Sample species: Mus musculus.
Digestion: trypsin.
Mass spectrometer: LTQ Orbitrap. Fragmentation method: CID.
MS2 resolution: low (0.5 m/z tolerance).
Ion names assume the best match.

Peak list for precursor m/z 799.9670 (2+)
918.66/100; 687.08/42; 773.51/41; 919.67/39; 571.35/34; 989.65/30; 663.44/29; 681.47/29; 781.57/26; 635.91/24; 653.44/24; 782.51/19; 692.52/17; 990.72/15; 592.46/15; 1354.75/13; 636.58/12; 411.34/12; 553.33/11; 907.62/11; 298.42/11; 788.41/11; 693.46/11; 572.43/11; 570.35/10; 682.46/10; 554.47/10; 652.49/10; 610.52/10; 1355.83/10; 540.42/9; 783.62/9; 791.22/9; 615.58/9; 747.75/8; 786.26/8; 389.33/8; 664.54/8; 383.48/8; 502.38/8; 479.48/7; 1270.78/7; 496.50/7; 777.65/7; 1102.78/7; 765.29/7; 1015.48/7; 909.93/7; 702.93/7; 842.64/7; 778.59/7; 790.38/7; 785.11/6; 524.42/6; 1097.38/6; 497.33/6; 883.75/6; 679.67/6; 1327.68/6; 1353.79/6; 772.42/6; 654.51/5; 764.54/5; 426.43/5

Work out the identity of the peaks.
y6+ (692.52) | y8+ +PE (918.66) | y9+ +A (989.65) | y10+ +L (1102.78) | y12+ +PA (1270.78) | y12++ (635.91) | y13++ +S (679.67) | b5+ (426.43) | b6+ +A (497.33) | b7+ +L (610.52) | b8+ +A (681.47) | b10+ +PE (907.62) | b14+ (1327.68) | b7-H2O+ (592.46) | b8-H2O+ (663.44) | a8+ (653.44) | parent-H2O++ (791.22) | b8-H2O+ iso1 (664.54) | b8+ iso1 (682.46) | y8+ iso1 (919.67) | y9+ iso1 (990.72)

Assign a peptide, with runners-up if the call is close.
LAGSPALAPEPPLIPR
Confidence: high, 99%

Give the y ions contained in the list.
y6, y8, y9, y10, y12 and y13.

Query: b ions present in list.
b5, b6, b7, b8, b10 and b14.

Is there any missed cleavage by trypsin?
Count: 0.